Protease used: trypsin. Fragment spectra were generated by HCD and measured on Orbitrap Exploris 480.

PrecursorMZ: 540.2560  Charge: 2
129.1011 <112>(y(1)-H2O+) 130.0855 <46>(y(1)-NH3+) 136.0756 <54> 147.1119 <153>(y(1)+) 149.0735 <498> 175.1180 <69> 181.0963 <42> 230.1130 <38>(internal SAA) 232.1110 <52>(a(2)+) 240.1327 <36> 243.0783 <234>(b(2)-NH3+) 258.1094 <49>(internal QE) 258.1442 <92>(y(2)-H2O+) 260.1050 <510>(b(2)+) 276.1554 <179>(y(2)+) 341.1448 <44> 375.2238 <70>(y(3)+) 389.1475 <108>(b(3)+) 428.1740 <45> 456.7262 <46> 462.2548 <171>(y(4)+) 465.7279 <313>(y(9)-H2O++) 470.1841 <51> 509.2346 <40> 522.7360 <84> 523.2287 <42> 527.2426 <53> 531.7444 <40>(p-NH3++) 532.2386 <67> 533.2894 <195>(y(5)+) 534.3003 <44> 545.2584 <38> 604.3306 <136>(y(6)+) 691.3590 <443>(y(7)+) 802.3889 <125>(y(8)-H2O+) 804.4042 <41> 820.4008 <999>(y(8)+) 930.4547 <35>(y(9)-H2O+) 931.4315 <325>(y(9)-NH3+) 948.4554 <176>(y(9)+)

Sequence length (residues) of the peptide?
It has 10 residues.

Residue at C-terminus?
K, lysine.

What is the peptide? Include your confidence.
MQESAASVEK
Conf.: near certain
Other candidates: -

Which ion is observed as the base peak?
You are looking at y(8)+ at m/z 820.4008, which corresponds to the last 8 residues (ESAASVEK), charge 1+.

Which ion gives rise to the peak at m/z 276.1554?
The peak at m/z 276.1554 is assigned to y(2)+, which represents the last 2 residues (EK), charge 1+.

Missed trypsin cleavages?
No missed sites.

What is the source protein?
Allophagy receptor allo-1 (allo-1, Q9U389), residues 198 to 207.